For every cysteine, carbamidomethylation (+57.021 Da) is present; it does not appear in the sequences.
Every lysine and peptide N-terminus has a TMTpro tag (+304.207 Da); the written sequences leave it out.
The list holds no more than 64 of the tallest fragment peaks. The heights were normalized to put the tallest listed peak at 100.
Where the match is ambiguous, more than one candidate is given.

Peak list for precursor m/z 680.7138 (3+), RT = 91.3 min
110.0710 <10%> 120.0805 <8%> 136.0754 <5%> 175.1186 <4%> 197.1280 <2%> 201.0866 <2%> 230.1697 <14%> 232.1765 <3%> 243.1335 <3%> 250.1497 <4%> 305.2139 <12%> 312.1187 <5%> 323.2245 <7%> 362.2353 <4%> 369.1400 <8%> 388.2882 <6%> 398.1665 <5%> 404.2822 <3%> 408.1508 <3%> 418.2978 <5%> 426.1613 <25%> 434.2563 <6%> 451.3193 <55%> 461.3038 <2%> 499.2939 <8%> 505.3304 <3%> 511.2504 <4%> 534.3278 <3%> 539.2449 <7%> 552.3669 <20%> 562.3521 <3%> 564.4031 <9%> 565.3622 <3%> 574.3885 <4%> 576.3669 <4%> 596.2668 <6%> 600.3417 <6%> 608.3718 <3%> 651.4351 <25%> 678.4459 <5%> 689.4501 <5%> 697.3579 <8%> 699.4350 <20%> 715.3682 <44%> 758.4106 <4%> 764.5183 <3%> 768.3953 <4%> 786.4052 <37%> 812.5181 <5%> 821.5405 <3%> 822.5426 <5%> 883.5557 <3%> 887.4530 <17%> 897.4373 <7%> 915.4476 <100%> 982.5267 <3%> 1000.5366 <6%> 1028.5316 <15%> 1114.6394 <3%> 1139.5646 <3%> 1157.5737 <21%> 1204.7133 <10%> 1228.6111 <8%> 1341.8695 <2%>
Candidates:
* GHTDAEIEAIFTK | near certain, 99%
Modifications: only the fixed ones
Theoretical neutral mass: 2039.1185 Da
Error: +0.5 ppm
Explained intensity: 67%
Bond coverage: 12 of 12
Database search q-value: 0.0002
Species: Mus musculus
Order not fixed by the main ion series: none
Labelled peaks:
y1 451.3193
y2 552.3669
y3 699.4350
y4 812.5181
y5 883.5557
b1 362.2353
b2 499.2939
b2++ 250.1497
b3 600.3417
b4 715.3682
b5 786.4052
b6 915.4476
b7 1028.5316
b8 1157.5737
b9 1228.6111
b4-H2O 697.3579
b5-H2O 768.3953
b6-H2O 897.4373
b8-H2O 1139.5646
a5 758.4106
a6 887.4530
a7 1000.5366
int. AE 201.0866
int. EI 243.1335
imm H 110.0710
imm F 120.0805
cleaved tag 305.2139
Likely also present: GLTIPDGGVHIIGGK [z=3] - y3 565.3622, b3 576.3669, y4 678.4459, b4 689.4501, b9 1114.6394

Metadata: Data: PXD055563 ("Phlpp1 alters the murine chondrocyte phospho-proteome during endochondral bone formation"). The biological source of the sample is Mus musculus. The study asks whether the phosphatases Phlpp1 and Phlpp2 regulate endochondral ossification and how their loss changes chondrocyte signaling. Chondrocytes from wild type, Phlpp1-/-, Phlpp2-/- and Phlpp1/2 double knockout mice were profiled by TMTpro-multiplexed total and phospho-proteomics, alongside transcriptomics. The protease used was trypsin. Measurements were performed with Orbitrap Fusion Lumos as the instrument.